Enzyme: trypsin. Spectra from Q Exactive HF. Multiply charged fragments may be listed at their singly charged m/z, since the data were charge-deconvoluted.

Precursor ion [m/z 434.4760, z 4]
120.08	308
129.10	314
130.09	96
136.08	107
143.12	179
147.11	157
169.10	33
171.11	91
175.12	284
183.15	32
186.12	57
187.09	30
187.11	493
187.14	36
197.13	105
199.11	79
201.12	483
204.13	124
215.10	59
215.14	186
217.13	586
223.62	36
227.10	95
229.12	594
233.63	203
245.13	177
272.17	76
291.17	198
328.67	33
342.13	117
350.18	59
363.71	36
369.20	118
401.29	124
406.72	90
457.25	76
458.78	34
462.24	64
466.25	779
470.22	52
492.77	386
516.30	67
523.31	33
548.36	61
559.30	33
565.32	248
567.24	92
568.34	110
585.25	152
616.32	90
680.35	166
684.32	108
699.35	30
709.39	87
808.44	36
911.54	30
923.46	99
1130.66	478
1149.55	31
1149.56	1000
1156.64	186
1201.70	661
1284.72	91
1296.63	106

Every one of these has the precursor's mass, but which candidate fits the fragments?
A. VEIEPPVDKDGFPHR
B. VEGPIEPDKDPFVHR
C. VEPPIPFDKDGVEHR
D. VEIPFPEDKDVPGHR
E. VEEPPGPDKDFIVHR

The peptide is VEIPFPEDKDVPGHR (D). For the b and y ions, the match counts are 2 for A, 2 for B, 2 for C, 11 for D and 2 for E.

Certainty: almost certain
Ions assigned: 120.08 is F immonium, 175.12 is y1, 187.11 is DV-28 internal, 197.13 is VP internal, 199.11 is PE-28 internal, 201.12 is a2, 215.10 is DV internal, 217.13 is PF-28 internal, 227.10 is PE internal, 229.12 is b2, 233.63 is y4(2+), 245.13 is PF internal, 342.13 is PED internal, 369.20 is y3, 462.24 is y8(2+), 466.25 is y4, 470.22 is PEDK internal, 565.32 is y5, 585.25 is PEDKD internal, 680.35 is y6, 684.32 is PEDKDV internal, 808.44 is y7, 1149.56 is y10, 1296.63 is y11